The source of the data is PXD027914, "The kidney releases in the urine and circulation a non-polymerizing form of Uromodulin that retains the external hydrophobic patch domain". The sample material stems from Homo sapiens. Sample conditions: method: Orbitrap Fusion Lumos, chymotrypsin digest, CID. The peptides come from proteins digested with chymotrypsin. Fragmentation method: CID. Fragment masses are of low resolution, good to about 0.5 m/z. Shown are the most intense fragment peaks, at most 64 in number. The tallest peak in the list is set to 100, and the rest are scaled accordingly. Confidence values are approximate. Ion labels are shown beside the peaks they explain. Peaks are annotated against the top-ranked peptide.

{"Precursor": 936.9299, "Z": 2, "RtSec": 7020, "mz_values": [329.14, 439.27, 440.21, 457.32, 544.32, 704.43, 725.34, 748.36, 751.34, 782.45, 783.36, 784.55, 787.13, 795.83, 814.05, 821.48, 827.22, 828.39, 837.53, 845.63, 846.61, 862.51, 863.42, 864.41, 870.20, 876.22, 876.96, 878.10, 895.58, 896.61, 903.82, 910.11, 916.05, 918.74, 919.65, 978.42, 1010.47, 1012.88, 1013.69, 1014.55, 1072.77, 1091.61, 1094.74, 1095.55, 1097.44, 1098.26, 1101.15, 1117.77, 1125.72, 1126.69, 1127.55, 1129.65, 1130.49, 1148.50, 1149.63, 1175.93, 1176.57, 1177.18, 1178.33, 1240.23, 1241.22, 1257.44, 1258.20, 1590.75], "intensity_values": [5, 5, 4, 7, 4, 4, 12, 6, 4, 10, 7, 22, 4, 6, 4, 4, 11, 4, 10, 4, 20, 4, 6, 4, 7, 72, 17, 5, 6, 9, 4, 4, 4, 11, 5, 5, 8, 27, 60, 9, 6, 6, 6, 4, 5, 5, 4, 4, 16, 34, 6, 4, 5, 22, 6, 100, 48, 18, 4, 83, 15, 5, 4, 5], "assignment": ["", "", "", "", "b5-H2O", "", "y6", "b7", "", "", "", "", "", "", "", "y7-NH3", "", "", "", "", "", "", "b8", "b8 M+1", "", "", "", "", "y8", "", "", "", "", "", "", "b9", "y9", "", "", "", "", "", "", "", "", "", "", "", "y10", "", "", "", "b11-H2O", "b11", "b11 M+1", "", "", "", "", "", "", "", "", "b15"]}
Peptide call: VFN(deam)VTDADDGINSQLTY (probable)
Modified residues: deamidation on N3; Chemical formula: C81H121N19O32; Error: +1.5 ppm; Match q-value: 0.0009; Source protein: Protocadherin Fat 4 (FAT4, Q6V0I7); Taxon: Homo sapiens; Precursor neutral mass: 1871.845 Da